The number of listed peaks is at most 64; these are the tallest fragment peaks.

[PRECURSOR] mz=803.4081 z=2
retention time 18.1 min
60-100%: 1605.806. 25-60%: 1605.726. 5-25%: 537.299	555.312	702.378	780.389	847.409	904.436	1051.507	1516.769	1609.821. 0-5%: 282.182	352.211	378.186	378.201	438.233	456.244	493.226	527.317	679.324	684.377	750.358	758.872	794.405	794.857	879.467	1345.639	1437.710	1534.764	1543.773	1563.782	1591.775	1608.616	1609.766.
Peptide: APLSSVFGPASVDSSGK
Match probability: 99%
PTMs: none; Elemental formula: C70H112N18O25; Share of listed intensity explained: 74%; Backbone bonds with an ion: 11 of 16; Species: Akkermansia muciniphila; Observed mass: 1604.802 Da
Assigned peaks: 282.182 b3 | 378.201 y4 | 438.233 b5-H2O | 456.244 b5 | 493.226 y5 | 527.317 a6 | 537.299 b6-H2O | 555.312 b6 | 679.324 y7 | 684.377 b7-H2O | 702.378 b7 | 750.358 y8 | 758.872 y16-H2O 2+ | 794.405 p-H2O 2+ | 847.409 y9 | 904.436 y10 | 1051.507 y11 | 1437.710 y15 | 1516.769 y16-H2O | 1534.764 y16 | 1605.806 p

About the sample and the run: Sampled organism(s): Akkermansia muciniphila ATCC BAA-835. Experimental condition: strain: ATCC BAA-835; treatment: monoculture; medium: BHI base medium; material: cell pellet; time: 24 h. The protease used was trypsin. The measurements were made on timsTOF Pro.